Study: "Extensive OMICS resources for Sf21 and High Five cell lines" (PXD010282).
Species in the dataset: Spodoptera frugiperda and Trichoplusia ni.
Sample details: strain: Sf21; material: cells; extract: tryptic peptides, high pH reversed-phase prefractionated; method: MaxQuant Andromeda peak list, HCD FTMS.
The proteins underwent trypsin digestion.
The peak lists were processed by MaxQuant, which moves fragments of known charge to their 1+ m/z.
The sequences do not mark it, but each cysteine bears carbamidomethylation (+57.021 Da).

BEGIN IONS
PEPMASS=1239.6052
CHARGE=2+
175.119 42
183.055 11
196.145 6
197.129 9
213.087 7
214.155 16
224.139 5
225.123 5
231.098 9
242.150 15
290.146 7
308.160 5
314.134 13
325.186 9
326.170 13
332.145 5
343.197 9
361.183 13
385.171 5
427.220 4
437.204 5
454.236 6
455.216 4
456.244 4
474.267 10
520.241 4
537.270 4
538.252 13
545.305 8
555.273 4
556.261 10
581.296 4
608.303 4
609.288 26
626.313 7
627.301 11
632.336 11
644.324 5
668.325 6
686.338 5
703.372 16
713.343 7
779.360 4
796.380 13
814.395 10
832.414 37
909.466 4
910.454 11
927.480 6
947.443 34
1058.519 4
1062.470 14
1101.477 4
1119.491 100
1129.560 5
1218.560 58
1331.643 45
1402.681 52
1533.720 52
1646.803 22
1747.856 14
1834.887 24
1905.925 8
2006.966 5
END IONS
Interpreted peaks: 1119.491 = y11; 1218.560 = y12; 1533.720 = y15; 1402.681 = y14; 1331.643 = y13; 175.119 = y1; 947.443 = y9; 1834.887 = y18; 1646.803 = b16; 703.372 = y7; 214.155 = a2; 242.150 = b2; 1747.856 = y17; 1062.470 = y10; 326.170 = b3-17; 361.183 = y3; 314.134 = internal TET-18; 627.301 = b6-17; 632.336 = y6; 556.261 = b5-17; 814.395 = b8-18; 474.267 = y4; 231.098 = internal TE; 343.197 = b3; 325.186 = b3-18; 1905.925 = y19; 545.305 = y5; 213.087 = internal TE-18; 713.343 = b7-18; 290.146 = y2; 626.313 = b6-18; 927.480 = b9-18; 644.324 = b6; 332.145 = internal TET; 225.123 = b2-17; 224.139 = b2-18; 1129.560 = b11-18; 2006.966 = y20; 1101.477 = y11-18; 555.273 = b5-18; 1058.519 = b10-18; 455.216 = b4-17
Peptide matches:
1. QLTETASTLMALVGDDEASALADR, near certain
PTMs: none; Chemical formula: C102H172N28O41S; Monoisotopic mass: 2477.1955 Da; Mass error: +0.1 ppm; Matched intensity: 79%; Precursor neutral mass: 2477.196 Da; Order not shown by the fragments: Q1-L2, T8-L9